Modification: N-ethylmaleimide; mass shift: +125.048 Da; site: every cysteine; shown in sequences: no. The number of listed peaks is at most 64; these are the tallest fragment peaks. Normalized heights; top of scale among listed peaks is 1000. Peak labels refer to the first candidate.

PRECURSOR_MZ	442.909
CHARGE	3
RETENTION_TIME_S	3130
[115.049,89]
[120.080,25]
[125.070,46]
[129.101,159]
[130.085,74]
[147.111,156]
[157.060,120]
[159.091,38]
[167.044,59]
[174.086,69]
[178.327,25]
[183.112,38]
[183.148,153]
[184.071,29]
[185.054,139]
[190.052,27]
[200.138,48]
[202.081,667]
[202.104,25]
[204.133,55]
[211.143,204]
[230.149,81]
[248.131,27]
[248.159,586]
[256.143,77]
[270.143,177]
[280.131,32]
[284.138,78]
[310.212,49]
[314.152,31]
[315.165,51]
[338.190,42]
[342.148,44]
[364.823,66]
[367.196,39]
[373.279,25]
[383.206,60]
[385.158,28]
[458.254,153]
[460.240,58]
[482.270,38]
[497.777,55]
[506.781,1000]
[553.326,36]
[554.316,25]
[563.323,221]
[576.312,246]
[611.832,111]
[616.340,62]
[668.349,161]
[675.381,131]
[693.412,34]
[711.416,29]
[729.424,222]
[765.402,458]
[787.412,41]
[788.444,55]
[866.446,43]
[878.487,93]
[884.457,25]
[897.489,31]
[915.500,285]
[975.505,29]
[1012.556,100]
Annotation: 147.111 y1 +K, 248.159 y2 +T, 460.240 y4 +PD, 616.340 y5 +R, 729.424 y6 +L, 915.500 y7 +W, 458.254 y7²⁺, 1012.556 y8 +P, 506.781 y8²⁺, 338.190 y8³⁺, 563.323 y9²⁺ +L, 202.081 b2 +SN, 315.165 b3 +L, 129.101 y1-H2O, 130.085 y1-NH3, 230.149 y2-H2O, 711.416 y6-H2O, 897.489 y7-H2O, 497.777 y8-H2O²⁺, 554.316 y9-H2O²⁺, 611.832 y10-NH3²⁺, 184.071 b2-H2O, 185.054 b2-NH3, 174.086 a2, 183.148 int. LP-CO, 211.143 int. LP, 256.143 int. PW-CO, 284.138 int. PW, 482.270 int. LRPD, 553.326 int. PWLR, 765.402 int. PWLRPD, 159.091 imm(W)
Proposed sequence: SNLPWLRPDTK [firm, 99%]
Modifications: none
Formula: C60H95N17O17
Intensity explained: 73%
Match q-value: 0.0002
Order not fixed by the main ion series: S1-N2, P8-D9

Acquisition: The study covers Yarrowia lipolytica and Rhodotorula toruloides. Recorded for this sample: strain: IFO0880; material: cells; method: label-free data-dependent acquisition, Orbitrap Fusion Lumos. Proteins were proteolysed with trypsin. Fragmented using HCD.